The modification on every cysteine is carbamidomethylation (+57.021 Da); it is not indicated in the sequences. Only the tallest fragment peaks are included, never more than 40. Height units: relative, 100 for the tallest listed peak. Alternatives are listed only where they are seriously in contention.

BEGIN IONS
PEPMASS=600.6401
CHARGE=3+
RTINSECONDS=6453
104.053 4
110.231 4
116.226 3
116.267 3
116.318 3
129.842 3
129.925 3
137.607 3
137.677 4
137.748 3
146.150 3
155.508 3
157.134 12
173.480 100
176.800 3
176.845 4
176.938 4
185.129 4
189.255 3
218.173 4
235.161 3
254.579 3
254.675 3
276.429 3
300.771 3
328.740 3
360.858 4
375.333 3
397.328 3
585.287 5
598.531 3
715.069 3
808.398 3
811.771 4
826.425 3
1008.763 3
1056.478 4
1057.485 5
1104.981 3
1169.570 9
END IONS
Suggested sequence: ALMTTILDDYTVCKR (prob. 90%)
Chemical formula: C77H130N20O25S2 | Monoisotopic mass: 1798.8957 Da | Error: +1.5 ppm | Matched intensity: 20% | Cleavages seen: 4 of 14 | Precursor neutral mass: 1798.898 Da | Residues whose order the peaks leave open: A1-L2, M3-I6, Y10-R15
Peak identities: M immonium at 104.053, a2 at 157.134, b2 at 185.129, y9^2 at 585.287, y13^2 at 808.398, y6 at 826.425, y8 at 1056.478, y8 M+1 at 1057.485, y9 at 1169.570

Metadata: The sample is from Nitratidesulfovibrio vulgaris str. Hildenborough. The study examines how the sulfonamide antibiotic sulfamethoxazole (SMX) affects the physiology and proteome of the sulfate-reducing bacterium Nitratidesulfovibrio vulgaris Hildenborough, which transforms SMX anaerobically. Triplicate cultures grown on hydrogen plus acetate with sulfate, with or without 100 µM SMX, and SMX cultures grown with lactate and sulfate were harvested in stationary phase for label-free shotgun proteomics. Cell pellets freeze-thaw lysed, deoxycholate, DTT/IAA, in-solution trypsin digestion, BSA spike, C18 ziptip desalting; nanoLC C18 120-min gradient, Orbitrap Fusion positive mode, CID MS2 in ion trap, label-free. The sample: strain: Hildenborough DSM 644; material: whole cell pellet; treatment: no sulfamethoxazole; dose: 0 µM; medium: hydrogen, acetate, sulfate; time: day 31, late stationary phase; extract: tryptic digest of crude extract. Protein digestion was performed with trypsin. Mass spectrometer Orbitrap Fusion, fragmentation HCD.